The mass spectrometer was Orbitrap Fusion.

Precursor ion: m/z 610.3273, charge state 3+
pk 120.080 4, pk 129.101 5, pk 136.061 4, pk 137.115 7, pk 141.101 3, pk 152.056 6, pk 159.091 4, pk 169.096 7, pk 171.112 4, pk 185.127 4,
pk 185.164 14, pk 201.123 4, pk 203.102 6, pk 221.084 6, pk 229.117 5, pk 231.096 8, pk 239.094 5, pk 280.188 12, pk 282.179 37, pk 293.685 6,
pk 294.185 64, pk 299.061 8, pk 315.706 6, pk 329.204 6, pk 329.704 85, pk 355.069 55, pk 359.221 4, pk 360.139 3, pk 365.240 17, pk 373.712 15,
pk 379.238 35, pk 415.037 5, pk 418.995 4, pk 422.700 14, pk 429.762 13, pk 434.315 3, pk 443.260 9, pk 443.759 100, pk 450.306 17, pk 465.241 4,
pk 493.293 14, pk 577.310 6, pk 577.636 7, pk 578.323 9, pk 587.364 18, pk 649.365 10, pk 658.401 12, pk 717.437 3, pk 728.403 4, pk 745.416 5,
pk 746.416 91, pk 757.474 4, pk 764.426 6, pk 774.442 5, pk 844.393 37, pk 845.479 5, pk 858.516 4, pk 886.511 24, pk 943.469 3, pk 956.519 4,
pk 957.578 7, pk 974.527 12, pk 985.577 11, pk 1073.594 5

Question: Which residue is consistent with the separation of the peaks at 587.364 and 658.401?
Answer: A gap of 71.037 fits alanine (A), residue mass 71.037.

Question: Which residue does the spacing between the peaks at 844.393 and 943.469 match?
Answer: The difference is 99.076, which corresponds to valine (V), residue mass 99.068.

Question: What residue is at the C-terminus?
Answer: R, that is, arginine.

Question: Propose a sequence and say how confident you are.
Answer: R[+10.0083]IVAHAVEVPAVQS[+79.9663]PR[+10.0083]
Estimated confidence: almost certain, 99%

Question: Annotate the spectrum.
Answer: 443.759 is b8(2+); 746.416 is y7-H3PO4; 329.704 is b6(2+); 294.185 is b5(2+); 844.393 is y7; 282.179 is y2; 379.238 is b7(2+); 886.511 is b8; 587.364 is b5; 450.306 is b4; 373.712 is y7-H3PO4(2+); 493.293 is b9(2+); 422.700 is y7(2+); 974.527 is y9-H3PO4; 658.401 is b6; 985.577 is b9; 649.365 is y6-H3PO4; 578.323 is y5-H3PO4; 957.578 is a9; 169.096 is int(PA); 845.479 is y8-H3PO4; 229.117 is int(VE); 1073.594 is y10-H3PO4; 858.516 is a8; 757.474 is b7; 171.112 is int(VA); 185.127 is y1; 201.123 is int(VE-CO); 943.469 is y8; 141.101 is int(PA-CO)

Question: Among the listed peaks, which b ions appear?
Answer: b4, b5, b6, b7, b8 and b9.

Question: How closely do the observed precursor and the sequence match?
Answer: The m/z should be 610.3281 in theory, so the error is -1.2 ppm.

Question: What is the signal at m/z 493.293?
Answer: The peak at m/z 493.293 comes from b9(2+), that is, the first 9 residues (RIVAHAVEV), charge 2+.